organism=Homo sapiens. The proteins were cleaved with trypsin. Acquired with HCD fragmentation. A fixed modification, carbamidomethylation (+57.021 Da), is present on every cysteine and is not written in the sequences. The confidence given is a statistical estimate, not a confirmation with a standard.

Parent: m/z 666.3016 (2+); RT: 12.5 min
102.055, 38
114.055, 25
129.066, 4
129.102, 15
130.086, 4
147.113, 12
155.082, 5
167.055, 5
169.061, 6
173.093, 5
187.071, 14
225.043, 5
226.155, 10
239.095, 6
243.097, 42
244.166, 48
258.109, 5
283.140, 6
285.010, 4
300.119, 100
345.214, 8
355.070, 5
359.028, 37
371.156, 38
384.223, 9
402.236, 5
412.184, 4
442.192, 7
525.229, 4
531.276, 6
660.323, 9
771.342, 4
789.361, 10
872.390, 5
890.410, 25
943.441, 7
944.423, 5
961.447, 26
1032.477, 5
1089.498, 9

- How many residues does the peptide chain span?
  A total of 13 residues.

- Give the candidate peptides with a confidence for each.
  (ac)-AEGAATEEEGTPK (confidence 0.99)

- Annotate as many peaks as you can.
  147.113 = y1, 244.166 = y2, 345.214 = y3, 402.236 = y4, 531.276 = y5, 660.323 = y6, 789.361 = y7, 890.410 = y8, 961.447 = y9, 1032.477 = y10, 1089.498 = y11, 114.055 = b1, 243.097 = b2, 300.119 = b3, 371.156 = b4, 442.192 = b5, 129.102 = y1-H2O, 130.086 = y1-NH3, 226.155 = y2-H2O, 384.223 = y4-H2O, 943.441 = y9-H2O, 944.423 = y9-NH3, 525.229 = b6-H2O, 129.066 = int. GA, 155.082 = int. AT-H2O, 169.061 = int. EG-H2O, 173.093 = int. AT, 187.071 = int. EG, 258.109 = int. EGA, 102.055 = immonium E

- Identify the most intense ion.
  mz=300.119; ion=b3; description=the first 3 residues (AEG), charge 1+